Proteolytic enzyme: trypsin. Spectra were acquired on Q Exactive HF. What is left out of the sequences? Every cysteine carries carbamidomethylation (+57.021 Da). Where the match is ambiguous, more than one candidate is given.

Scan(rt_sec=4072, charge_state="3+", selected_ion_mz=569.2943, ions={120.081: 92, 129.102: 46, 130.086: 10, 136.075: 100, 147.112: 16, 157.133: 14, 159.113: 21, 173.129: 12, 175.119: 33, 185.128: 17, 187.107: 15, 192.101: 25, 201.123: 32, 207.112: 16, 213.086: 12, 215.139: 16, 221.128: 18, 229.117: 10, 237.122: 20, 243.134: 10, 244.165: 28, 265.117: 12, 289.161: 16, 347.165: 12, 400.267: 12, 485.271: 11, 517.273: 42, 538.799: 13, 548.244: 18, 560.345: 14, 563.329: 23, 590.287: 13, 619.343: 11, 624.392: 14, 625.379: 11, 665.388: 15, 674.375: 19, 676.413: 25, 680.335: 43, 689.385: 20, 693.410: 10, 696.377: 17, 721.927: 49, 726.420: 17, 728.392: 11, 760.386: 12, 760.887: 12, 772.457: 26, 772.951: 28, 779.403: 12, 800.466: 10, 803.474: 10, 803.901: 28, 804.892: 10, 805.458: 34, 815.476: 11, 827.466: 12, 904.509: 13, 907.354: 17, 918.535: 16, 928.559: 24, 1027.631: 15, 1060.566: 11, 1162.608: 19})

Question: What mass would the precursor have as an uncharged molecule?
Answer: With 1.00728 as the proton mass, (m/z − 1.00728) × 3 = 1704.861 Da.

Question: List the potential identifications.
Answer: VSDLEDELELYRPK
Reliability: very high

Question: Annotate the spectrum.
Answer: y1 +K = 147.112; y2 +P = 244.165; y3 +R = 400.267; y4 +Y = 563.329; y5 +L = 676.413; y6 +E = 805.458; y7 +L = 918.535; y9 +DE = 1162.608; y12²⁺ +DLE = 760.386; y13²⁺ +S = 803.901; b2 +VS = 187.107; y1-H2O = 129.102; y1-NH3 = 130.086; a2 = 159.113; imm(Y) = 136.075; y12²⁺ isotope = 760.887

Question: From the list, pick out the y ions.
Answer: y1, y2, y3, y4, y5, y6, y7, y9, y12 and y13.

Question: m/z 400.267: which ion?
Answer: Peak m/z 400.267 -> y3: the last 3 residues (RPK), charge 1+.